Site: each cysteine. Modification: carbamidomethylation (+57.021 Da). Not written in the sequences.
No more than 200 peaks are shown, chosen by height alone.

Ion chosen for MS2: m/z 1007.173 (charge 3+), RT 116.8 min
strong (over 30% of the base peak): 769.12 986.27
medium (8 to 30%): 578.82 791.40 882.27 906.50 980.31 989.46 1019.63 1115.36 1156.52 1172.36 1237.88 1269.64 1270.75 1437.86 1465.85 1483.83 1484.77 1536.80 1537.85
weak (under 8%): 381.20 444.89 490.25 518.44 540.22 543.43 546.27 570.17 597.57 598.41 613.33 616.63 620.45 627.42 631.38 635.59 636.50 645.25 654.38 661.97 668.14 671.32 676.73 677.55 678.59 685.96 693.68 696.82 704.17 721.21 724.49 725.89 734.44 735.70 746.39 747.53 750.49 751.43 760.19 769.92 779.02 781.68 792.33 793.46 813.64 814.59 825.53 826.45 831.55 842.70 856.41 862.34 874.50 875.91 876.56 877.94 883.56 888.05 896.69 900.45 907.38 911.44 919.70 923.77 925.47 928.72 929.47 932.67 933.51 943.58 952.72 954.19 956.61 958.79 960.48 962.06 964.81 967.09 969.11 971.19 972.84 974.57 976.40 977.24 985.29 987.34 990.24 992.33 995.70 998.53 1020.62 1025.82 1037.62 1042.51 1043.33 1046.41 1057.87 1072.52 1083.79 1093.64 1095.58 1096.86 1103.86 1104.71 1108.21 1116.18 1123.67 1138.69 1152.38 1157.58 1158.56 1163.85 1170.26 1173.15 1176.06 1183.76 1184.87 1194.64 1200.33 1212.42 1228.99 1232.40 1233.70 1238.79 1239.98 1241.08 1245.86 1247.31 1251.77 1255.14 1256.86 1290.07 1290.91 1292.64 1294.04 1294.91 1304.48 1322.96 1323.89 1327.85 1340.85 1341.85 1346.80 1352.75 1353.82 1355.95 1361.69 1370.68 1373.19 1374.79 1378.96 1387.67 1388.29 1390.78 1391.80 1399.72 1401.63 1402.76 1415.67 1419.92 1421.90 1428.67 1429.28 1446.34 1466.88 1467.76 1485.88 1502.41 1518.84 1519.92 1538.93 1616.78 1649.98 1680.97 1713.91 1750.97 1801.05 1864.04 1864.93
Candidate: M[Oxidation]VEGLMHDLNITIPVAIHLDHGSSFEK
P(correct): 0.90
Runners-up: MVEGLM[Oxidation]HDLNITIPVAIHLDHGSSFEK (0.10)
These differ only in where the modification sits.
Modified residues: oxidation on M1 | Molecular formula: C133H211N35O41S2 | Bonds covered: 11 of 26 | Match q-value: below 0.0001 | Source protein: Fructose-bisphosphate aldolase (fba, P67477) | Taxon: Staphylococcus aureus | Measured neutral mass: 3018.497 Da | Stretches of unproven order: M1-E3, G4-L5, H7-D8, N10-T12, P14-H18, G22-K27
Peak labels (best match): 578.82: b10++ or y10++; 654.38: y6; 769.12: y14++; 791.40: y7; 792.33: y7 13C; 882.27: y24+++; 906.50: y8; 907.38: y8 13C; 911.44: b8-H2O; 929.47: b8; 989.46: y18++; 1019.63: y9; 1020.62: y9 13C; 1042.51: b9; 1043.33: b9 13C; 1115.36: b20++; 1156.52: y10 or b10; 1172.36: y21++; 1237.88: y22++; 1269.64: y11 or b11; 1370.68: b12; 1483.83: b13; 1484.77: b13 13C; 1536.80: y14; 1537.85: y14 13C

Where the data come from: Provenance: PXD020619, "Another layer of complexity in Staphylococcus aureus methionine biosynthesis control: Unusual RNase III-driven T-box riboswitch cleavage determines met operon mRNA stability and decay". Organism(s): Staphylococcus aureus subsp. aureus str. Newman. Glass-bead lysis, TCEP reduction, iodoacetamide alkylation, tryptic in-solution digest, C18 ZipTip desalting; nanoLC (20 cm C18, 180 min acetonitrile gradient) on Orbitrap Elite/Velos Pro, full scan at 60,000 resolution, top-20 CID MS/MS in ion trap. Sample conditions: strain: Newman; material: cells; medium: chemically defined medium without methionine; treatment: methionine addition after methionine deprivation; dose: 10 mM methionine; time: 60 min after methionine addition; method: Orbitrap Elite, label-free. Enzyme used for proteolysis: trypsin. MS/MS fragmentation: CID. Fragments were measured at unit resolution, so match them within 0.5 m/z.